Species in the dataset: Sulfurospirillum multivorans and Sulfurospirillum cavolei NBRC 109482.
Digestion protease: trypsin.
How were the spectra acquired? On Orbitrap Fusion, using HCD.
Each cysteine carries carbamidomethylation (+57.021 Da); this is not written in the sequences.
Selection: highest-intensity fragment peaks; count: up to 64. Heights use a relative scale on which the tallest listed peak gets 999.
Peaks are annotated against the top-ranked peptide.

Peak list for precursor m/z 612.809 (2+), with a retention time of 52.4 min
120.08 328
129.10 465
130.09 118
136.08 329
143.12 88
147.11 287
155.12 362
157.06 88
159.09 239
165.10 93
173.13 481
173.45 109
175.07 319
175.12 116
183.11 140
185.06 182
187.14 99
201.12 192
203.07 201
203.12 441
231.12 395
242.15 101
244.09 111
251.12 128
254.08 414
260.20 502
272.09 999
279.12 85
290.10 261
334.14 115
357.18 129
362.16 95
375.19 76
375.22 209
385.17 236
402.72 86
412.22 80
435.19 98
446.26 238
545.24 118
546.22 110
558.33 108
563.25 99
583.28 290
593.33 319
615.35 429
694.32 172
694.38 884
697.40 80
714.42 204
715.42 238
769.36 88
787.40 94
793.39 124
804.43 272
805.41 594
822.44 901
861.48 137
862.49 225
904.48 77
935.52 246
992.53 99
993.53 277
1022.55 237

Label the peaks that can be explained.
imm F 120.08
y1-H2O 129.10
y1-NH3 130.09
y1 147.11
int SI-CO 173.13
a2 175.07
int SI-H2O 183.11
b2-H2O 185.06
int SI 201.12
b2 203.07
int IQ 242.15
y2 260.20
b3-H2O 272.09
b3 290.10
int FAD 334.14
y3 375.22
b4-H2O 385.17
y7-H2O 2+ 402.72
int TFAD 435.19
y4 446.26
y5 593.33
y6 694.38
y7-H2O 804.43
y7-NH3 805.41
y7 822.44
y8 935.52
y9 1022.55

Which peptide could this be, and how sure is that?
DSSIQTFADLK
Match confidence: 0.99
Probably co-isolated: VMMFVGPTGVGK [z=2] - b2 231.12, b3 362.16, y6 558.33, y7 615.35, y8 714.42, y9 861.48, y10 992.53